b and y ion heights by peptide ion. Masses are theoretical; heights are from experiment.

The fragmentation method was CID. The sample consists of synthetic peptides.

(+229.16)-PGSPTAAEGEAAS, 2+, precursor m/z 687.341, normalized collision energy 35
<peaks>
434.188|11 <y5>
471.276|33 <b3>
563.231|100 <y6>
669.377|100 <b5>
740.414|33 <b6>
811.451|56 <b7>
940.494|78 <b8>
1126.558|33 <b10>
1197.595|11 <b11>
</peaks>

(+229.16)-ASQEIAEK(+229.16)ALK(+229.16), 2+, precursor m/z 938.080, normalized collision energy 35
<peaks>
301.207|9 <b1>
376.276|44 <y1>
388.239|7 <b2>
489.360|26 <y2>
516.298|15 <b3>
523.852|3 <y5^2>
559.371|14 <y6^2>
560.397|24 <y3>
615.913|30 <y7^2>
645.341|100 <b4>
658.385|22 <b8^2>
680.434|17 <y8^2>
693.903|31 <b9^2>
744.464|8 <y9^2>
750.445|43 <b10^2>
758.425|50 <b5>
787.980|22 <y10^2>
829.462|36 <b6>
917.655|66 <y4>
958.504|46 <b7>
1046.697|25 <y5>
1117.734|68 <y6>
1230.819|82 <y7>
1315.762|23 <b8>
1359.861|22 <y8>
1386.799|30 <b9>
1487.920|5 <y9>
1499.883|49 <b10>
1574.952|20 <y10>
</peaks>

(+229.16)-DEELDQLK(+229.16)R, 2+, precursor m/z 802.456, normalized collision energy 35
<peaks>
345.197|11 <b1>
387.263|12 <y4^2>
444.777|1 <y5^2>
474.240|11 <b2>
501.319|6 <y6^2>
532.377|4 <y2>
565.840|11 <y7^2>
603.282|15 <b3>
630.361|63 <y8^2>
645.461|4 <y3>
715.401|16 <b8^2>
716.366|17 <b4>
773.519|100 <y4>
831.393|100 <b5>
888.546|6 <y5>
959.452|3 <b6>
1001.630|11 <y6>
1072.536|3 <b7>
1130.673|8 <y7>
1259.716|8 <y8>
1429.794|14 <b8>
</peaks>